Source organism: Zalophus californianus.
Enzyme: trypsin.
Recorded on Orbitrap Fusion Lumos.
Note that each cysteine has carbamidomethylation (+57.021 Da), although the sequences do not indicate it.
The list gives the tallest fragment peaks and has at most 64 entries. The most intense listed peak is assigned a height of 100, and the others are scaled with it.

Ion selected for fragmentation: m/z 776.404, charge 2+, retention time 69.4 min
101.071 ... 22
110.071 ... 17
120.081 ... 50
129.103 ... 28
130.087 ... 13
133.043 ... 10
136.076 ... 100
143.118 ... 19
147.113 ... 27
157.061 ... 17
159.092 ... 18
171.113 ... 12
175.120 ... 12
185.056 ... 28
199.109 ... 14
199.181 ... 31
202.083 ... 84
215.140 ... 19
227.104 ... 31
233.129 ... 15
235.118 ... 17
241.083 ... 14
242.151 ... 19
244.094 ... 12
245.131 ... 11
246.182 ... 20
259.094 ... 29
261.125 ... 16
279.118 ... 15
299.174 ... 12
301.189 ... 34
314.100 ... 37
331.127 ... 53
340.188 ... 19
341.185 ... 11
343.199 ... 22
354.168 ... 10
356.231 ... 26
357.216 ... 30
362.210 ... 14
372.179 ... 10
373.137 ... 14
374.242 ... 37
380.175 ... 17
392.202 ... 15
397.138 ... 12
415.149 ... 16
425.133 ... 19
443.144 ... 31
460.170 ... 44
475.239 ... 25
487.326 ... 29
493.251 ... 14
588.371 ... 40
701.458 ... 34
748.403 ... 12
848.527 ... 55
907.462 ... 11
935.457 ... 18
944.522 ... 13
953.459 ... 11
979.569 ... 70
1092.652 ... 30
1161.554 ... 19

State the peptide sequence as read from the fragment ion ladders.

The precursor at m/z 776.404, charge 2+, has a neutral mass of 1550.793 Da.

y ladder from the C-terminus, baseline water + proton = 19.018:
y1 147.113: +128.095 = K
y2 246.182: +99.069 = V
y3 374.242: +128.060 = Q
y4 487.326: +113.084 = L/I
y5 588.371: +101.045 = T
y6 701.458: +113.087 = L/I
y7 848.527: +147.069 = F
y8 979.569: +131.042 = M
y9 1092.652: +113.083 = L/I
Step from the final y ion to the whole peptide (MH+): 459.15 = a gap that this step does not resolve

b ions: N-terminus first, starting mass one proton (1.007):
b2 202.083: +201.076 = a gap, perhaps N + S
b3 331.127: +129.044 = E
b4 460.170: +129.043 = E

That gives <201.076>EELMFLTLQVK; these steps do not settle the rest. Read L as L or I.

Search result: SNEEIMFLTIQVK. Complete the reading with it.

SN accounts for the 201.076 gap (calc. 201.075).
Calculated mass 1550.801 Da; observed 1550.793 Da.

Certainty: 99%
Annotation: imm(Q) (101.071), imm(F) (120.081), y1-H2O (129.103), y1-NH3 (130.087), y1 (147.113), b2-NH3 (185.056), b2 (202.083), internal LT (215.140), internal EE-H2O (241.083), internal IQ (242.151), internal NE (244.094), internal IM (245.131), y2 (246.182), internal EE (259.094), internal MF (279.118), b3-NH3 (314.100), b3 (331.127), internal TIQ (343.199), internal EEI-H2O (354.168), y3-H2O (356.231), y3-NH3 (357.216), internal FLT (362.210), internal EEI (372.179), internal NEE (373.137), y3 (374.242), internal IMF (392.202), b4-NH3 (443.144), b4 (460.170), y4 (487.326), internal MFLT (493.251), y5 (588.371), y6 (701.458), y7 (848.527), y8 (979.569), y9 (1092.652), b10-NH3 (1161.554)